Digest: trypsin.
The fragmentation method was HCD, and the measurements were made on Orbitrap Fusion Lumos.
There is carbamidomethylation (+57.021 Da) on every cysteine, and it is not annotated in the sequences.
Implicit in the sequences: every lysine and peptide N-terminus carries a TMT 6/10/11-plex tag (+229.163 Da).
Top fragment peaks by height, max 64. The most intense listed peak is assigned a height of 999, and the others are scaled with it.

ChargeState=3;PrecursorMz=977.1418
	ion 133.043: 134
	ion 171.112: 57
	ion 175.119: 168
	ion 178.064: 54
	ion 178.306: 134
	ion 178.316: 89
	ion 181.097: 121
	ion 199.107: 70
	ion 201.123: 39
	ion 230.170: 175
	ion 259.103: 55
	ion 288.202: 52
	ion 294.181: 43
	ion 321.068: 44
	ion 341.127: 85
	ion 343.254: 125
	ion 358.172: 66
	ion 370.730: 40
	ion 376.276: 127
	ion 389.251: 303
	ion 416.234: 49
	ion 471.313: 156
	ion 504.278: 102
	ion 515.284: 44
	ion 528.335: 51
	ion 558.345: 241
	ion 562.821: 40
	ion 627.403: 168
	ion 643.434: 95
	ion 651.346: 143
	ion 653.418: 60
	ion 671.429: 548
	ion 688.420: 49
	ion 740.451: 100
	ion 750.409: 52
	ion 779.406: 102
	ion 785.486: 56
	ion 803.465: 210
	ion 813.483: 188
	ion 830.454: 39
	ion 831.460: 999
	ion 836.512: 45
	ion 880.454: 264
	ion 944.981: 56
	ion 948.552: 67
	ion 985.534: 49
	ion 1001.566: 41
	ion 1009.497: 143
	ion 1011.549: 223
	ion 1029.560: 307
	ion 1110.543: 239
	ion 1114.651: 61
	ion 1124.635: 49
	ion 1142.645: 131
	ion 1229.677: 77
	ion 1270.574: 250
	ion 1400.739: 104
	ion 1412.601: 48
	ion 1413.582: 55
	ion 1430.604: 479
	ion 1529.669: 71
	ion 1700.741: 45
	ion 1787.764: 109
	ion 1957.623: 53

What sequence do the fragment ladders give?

The neutral mass is 2928.404 Da for the 3+ precursor at m/z 977.1418.

y ions in order from the C-terminus, measured from water plus a proton (19.018):
y1 175.119: +156.101 = R
y2 288.202: +113.083 = L/I
y3 389.251: +101.049 = T
y4 504.278: +115.027 = D
y5 651.346: +147.068 = F
y6 779.406: +128.060 = Q
y7 880.454: +101.048 = T
y8 1009.497: +129.043 = E
y9 1110.543: +101.046 = T
y10 1270.574: +160.031 = C(+57.02)
y11 1430.604: +160.030 = C(+57.02)
y12 1529.669: +99.065 = V
y14 1700.741: +171.072 = tentatively G + N, order unknown
y15 1787.764: +87.023 = S
Subtract the last y ion from the whole peptide (MH+): 1141.65 = a gap of unknown composition

The b series is read from the N-terminus and starts from a proton (1.007):
b1 343.254: +342.247 = L/I with the terminal +229.16
b2 471.313: +128.059 = Q
b3 558.345: +87.032 = S
b4 671.429: +113.084 = L/I
b5 831.460: +160.031 = C(+57.02)
b7 1029.560: +198.100 = tentatively P + T, order unknown
b8 1142.645: +113.085 = L/I
b9 1229.677: +87.032 = S
b11 1400.739: +171.062 = tentatively G + N, order unknown

These steps get as far as LQSLC[198.100 Da]LS[171.062 Da]VCCTETQFDTLR, leaving the gaps open. L stands for leucine or isoleucine, which have the same mass.

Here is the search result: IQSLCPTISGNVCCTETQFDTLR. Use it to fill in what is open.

198.100: PT, 198.100 by calculation
171.062: GN, 171.064 by calculation
The peptide's calculated mass is 2928.398 Da.

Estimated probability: 99%
Assigned peaks:
ion	m/z
b5	831.460
b4	671.429
y11	1430.604
b7	1029.560
y3	389.251
y7	880.454
y10	1270.574
b3	558.345
y9	1110.543
b7-H2O	1011.549
a5	803.465
intact tag	230.170
y1	175.119
b2	471.313
y5	651.346
y8	1009.497
imm(C(cam))	133.043
b8	1142.645
b1	343.254
internal-PT-H2O	181.097
y15	1787.764
b11	1400.739
y4	504.278
y6	779.406
a4	643.434
b9	1229.677
y12	1529.669
internal-PT	199.107
internal-SGNV	358.172
a8	1114.651
b4-H2O	653.418
internal-PT-CO	171.112
internal-SGN	259.103
y11-NH3	1413.582
y2	288.202
b8-H2O	1124.635
y11-H2O	1412.601
y14	1700.741
internal-CC	321.068
a7	1001.566
internal-SL	201.123